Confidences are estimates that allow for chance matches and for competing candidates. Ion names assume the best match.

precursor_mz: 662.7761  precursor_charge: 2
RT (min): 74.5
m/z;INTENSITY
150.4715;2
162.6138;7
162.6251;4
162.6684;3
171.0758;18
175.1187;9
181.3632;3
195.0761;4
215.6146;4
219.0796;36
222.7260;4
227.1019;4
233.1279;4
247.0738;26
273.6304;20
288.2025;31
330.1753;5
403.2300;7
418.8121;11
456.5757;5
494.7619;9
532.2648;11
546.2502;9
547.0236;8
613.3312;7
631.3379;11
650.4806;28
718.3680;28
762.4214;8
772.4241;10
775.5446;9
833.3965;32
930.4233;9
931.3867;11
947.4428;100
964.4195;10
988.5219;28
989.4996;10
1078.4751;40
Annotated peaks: 175.1187 (y1+), 288.2025 (y2+), 403.2300 (y3+), 532.2648 (y4+), 631.3379 (y5+), 718.3680 (y6+), 833.3965 (y7+), 947.4428 (y8+), 1078.4751 (y9+), 247.0738 (b2+), 613.3312 (y5-H2O+), 930.4233 (y8-NH3+), 219.0796 (a2+)
Call: DMMNDSVEDLR [near certain, 99%]
Mods: none; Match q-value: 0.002; Source protein: Glutathione S-transferase (GST Pi, Q1G1Y5); Measured neutral mass: 1323.538 Da

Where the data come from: The sample was sourced from Carassius carassius. The sample: material: brain; extract: phosphopeptides (TiO2 enrichment). The proteins were cleaved with trypsin. MS/MS acquired on Q Exactive.